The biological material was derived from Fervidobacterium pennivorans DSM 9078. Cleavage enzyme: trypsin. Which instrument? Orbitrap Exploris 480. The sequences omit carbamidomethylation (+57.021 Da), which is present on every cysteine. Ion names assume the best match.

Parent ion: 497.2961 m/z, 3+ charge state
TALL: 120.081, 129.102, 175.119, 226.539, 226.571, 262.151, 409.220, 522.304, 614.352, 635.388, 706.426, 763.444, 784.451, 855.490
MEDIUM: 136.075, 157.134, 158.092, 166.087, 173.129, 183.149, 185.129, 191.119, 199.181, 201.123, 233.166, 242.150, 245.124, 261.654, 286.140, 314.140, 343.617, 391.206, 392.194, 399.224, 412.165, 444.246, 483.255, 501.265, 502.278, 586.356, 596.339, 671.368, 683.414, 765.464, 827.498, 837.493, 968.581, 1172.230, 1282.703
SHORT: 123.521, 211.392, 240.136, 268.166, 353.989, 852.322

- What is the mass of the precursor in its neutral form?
  In daltons, 1488.866, from (m/z − 1.00728) × 3.

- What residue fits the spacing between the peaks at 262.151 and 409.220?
  The step is 147.069; phenylalanine (F) has residue mass 147.068 and matches it.

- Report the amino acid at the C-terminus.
  Arginine [R].

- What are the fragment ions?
  y1 (175.119); y2 (262.151); y3 (409.220); y4 (522.304); y4(2+) (261.654); y5 (635.388); y6 (706.426); y7 (763.444); b4 (444.246); b5 (501.265); b6 (614.352); b8 (784.451); b9 (855.490); b10 (968.581); y1-NH3 (158.092); y2-NH3 (245.124); y3-H2O (391.206); y3-NH3 (392.194); b5-H2O (483.255); b6-H2O (596.339); b9-H2O (837.493); a6 (586.356); a9 (827.498); int AL-CO (157.134); int SI-CO (173.129); int AL (185.129); int SI (201.123); int IGA (242.150); int IDG (286.140); int IDGI (399.224); imm F (120.081)

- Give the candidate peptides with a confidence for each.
  KSIDGIIGALIFSR
Estimated probability: 0.99
Runners-up: none

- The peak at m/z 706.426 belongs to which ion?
  m/z 706.426 = y6; the last 6 residues (ALIFSR), charge 1+.